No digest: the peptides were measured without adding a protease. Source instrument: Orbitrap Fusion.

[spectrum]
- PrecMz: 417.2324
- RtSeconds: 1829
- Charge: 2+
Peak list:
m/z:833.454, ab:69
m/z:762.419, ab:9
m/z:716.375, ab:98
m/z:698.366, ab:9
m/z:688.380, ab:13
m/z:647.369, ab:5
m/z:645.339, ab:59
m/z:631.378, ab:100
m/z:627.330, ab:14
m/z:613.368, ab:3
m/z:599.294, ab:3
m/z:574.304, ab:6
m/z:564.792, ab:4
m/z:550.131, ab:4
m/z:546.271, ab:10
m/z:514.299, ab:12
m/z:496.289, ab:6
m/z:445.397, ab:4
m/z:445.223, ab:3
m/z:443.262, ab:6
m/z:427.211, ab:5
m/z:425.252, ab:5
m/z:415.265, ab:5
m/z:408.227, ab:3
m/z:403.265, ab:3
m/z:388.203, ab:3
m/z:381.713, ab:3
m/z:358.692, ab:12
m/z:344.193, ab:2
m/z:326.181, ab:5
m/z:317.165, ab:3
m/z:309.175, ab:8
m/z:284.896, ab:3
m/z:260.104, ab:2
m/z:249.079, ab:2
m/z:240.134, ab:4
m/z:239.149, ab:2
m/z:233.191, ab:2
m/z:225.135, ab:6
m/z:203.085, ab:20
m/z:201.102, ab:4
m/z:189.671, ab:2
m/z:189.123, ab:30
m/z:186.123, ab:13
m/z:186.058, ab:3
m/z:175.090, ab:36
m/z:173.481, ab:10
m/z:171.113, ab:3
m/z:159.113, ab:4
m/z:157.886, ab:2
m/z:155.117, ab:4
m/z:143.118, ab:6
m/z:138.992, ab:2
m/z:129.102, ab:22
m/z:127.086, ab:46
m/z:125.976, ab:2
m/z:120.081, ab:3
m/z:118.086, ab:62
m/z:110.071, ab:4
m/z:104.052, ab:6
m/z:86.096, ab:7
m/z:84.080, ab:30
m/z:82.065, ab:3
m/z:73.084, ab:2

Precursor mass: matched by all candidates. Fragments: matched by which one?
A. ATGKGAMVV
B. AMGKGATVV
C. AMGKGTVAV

Answer: C (AMGKGTVAV). Looking at matched b and y ions, we get 5 for A, 10 for B and 13 for C.

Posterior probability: 99%
Matched peaks:
631.378,y7
716.375,b8
833.454,prec
118.086,y1
645.339,b7
175.090,a2
189.123,y2
84.080,immonium K-NH3
203.085,b2
627.330,b7-H2O
186.123,internal-GK
688.380,a8
358.692,b8(2+)
546.271,b6
762.419,y8
698.366,b8-H2O
104.052,immonium M
427.211,b5-H2O
613.368,y7-H2O
388.203,b4
381.713,y8(2+)
171.113,y2-H2O
445.223,b5
408.227,prec-H2O(2+)
317.165,internal-MGK
260.104,b3
344.193,internal-GKGT